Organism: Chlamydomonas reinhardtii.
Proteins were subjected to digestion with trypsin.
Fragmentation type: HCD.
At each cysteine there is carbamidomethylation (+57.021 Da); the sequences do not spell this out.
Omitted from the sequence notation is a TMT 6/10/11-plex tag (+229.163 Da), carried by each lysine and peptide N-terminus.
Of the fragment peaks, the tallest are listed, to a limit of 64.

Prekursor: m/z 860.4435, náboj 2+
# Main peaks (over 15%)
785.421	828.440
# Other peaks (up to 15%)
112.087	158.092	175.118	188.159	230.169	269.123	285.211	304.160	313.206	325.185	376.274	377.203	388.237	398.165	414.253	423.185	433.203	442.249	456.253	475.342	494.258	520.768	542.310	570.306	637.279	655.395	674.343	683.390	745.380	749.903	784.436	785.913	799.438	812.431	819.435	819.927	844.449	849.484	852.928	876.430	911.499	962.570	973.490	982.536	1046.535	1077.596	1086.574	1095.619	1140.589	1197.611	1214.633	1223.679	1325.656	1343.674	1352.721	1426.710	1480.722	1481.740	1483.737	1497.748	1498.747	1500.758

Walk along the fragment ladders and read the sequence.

From precursor m/z 860.4435 and charge 2+, the neutral mass comes to 1718.872 Da.

y series, C-terminal residue first, counted from water plus a proton (19.018):
y1 175.118: +156.100 = R
y2 304.160: +129.042 = E
y3 433.203: +129.043 = E
y5 674.343: +241.140 = a gap that could be L/I + Q
y6 745.380: +71.037 = A
y7 844.449: +99.069 = V
y8 973.490: +129.041 = E
y9 1086.574: +113.084 = L/I
y10 1214.633: +128.059 = Q
y11 1343.674: +129.041 = E
The last y ion falls 376.21 short of MH+, which corresponds to M(+15.99) with the terminal +229.16

In the b series, reading runs from the N-terminus and begins at a proton (1.007):
b1 377.203: +376.196 = M(+15.99) with the terminal +229.16
b(n) 876.430: +499.227 = a gap (residues unknown)
b(n) 1046.535: +170.105 = a gap that could be A + V, or G + L/I

These singly charged ions give only part of the sequence: M[Oxidation]EQLEVA[241.140 Da]EER. L is written for L/I.

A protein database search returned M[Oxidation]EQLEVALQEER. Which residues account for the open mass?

LQ accounts for the 241.140 gap (calc. 241.143).
Its calculated mass is 1718.871 Da, and the precursor gives 1718.872.

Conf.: confident
Peak identities:
- R-NH3 immonium, 112.087
- y1-NH3, 158.092
- y1, 175.118
- whole tag, 230.169
- y2, 304.160
- b1, 377.203
- y3, 433.203
- b2-CH4SO, 442.249
- b3-CH4SO, 570.306
- y5, 674.343
- b4-CH4SO, 683.390
- y6, 745.380
- b5-CH4SO, 812.431
- parent-CH4SO++, 828.440
- y7, 844.449
- b5, 876.430
- b6-CH4SO, 911.499
- y8, 973.490
- b7-CH4SO, 982.536
- b7, 1046.535
- y9, 1086.574
- b8-CH4SO, 1095.619
- y10-NH3, 1197.611
- y10, 1214.633
- b9-CH4SO, 1223.679
- y11-H2O, 1325.656
- y11, 1343.674
- b10-CH4SO, 1352.721